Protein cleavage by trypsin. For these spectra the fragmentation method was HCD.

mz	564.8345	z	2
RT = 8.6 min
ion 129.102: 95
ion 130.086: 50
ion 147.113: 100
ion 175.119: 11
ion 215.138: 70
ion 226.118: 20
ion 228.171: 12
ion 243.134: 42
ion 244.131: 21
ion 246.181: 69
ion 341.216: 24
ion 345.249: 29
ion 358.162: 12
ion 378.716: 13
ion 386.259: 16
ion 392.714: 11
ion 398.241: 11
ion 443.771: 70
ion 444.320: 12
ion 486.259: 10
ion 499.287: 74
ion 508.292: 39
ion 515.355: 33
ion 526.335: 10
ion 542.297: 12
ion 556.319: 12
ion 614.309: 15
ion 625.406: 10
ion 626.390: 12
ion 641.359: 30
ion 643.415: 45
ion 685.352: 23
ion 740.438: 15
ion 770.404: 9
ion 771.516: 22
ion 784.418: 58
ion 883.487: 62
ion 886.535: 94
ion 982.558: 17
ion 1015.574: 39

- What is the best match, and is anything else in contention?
  IEN[Deamidated]KQAVVVK
ID confidence: 99%

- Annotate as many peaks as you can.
  147.11 y1 | 129.10 y1-H2O | 886.54 y8 | 499.29 y9-H2O^2 | 443.77 y8^2 | 215.14 a2 | 246.18 y2 | 883.49 b8 | 784.42 b7 | 130.09 y1-NH3 | 643.42 y6 | 243.13 b2 | 1015.57 y9 | 508.29 y9^2 | 515.36 y5 | 345.25 y3 | 685.35 b6 | 771.52 y7 | 244.13 int N[Deamidated]K | 982.56 b9 | 386.26 y7^2 | 614.31 b5 | 556.32 p-NH3^2 | 626.39 y6-NH3 | 444.32 y4 | 228.17 y2-H2O | 358.16 b3 | 392.71 b7^2 | 398.24 int QAVV | 486.26 b4

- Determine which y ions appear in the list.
  y1, y2, y3, y4, y5, y6, y7, y8 and y9.

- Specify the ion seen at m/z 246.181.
  The ion y2 gives the peak at m/z 246.181; it corresponds to the last 2 residues (VK), charge 1+.